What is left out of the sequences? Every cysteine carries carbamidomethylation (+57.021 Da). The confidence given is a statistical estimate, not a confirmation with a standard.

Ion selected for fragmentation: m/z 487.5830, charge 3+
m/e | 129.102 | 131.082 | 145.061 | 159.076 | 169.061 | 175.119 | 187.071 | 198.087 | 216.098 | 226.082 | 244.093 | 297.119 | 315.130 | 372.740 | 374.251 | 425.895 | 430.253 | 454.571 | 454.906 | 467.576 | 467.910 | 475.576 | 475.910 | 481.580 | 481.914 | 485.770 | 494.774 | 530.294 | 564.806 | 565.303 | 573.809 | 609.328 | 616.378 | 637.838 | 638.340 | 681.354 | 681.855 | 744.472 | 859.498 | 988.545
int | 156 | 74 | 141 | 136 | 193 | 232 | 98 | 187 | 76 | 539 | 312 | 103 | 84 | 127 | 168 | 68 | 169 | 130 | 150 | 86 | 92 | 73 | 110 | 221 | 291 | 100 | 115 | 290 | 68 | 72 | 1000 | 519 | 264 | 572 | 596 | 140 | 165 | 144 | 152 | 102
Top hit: (+42.01)-GSGASAEDKELAKR 0.99
PTMs: acetylation on the N-terminus | Calculated monoisotopic mass: 1459.7267 Da | Matched intensity: 90% | Protein match: Guanine nucleotide-binding protein G(t) subunit alpha-2 (GNAT2, P19087) | Protein positions: 2-15 | Organism: Homo sapiens | Neutral mass: 1459.727 Da | Order taken from the database: E10-L11, A12-K13
Fragment annotation: internal SG (145.061), a2 (159.076), b2-H2O (169.061), y1 (175.119), b2 (187.071), a3 (216.098), b3-H2O (226.082), b3 (244.093), b4-H2O (297.119), b4 (315.130), y6++ (372.740), y3 (374.251), y7++ (430.253), y13+++ (454.571), y13+++ isotope (454.906), parent-H2O+++ (481.580), parent-H2O+++ isotope (481.914), y8-H2O++ (485.770), y8++ (494.774), y9++ (530.294), y10-H2O++ (564.806), y10-H2O++ isotope (565.303), y10++ (573.809), y11++ (609.328), y5 (616.378), y12++ (637.838), y12++ isotope (638.340), y13++ (681.354), y13++ isotope (681.855), y6 (744.472), y7 (859.498), y8 (988.545)

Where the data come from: The sample was prepared from Homo sapiens. Protein digestion was performed with trypsin. Tandem mass spectra were obtained by HCD.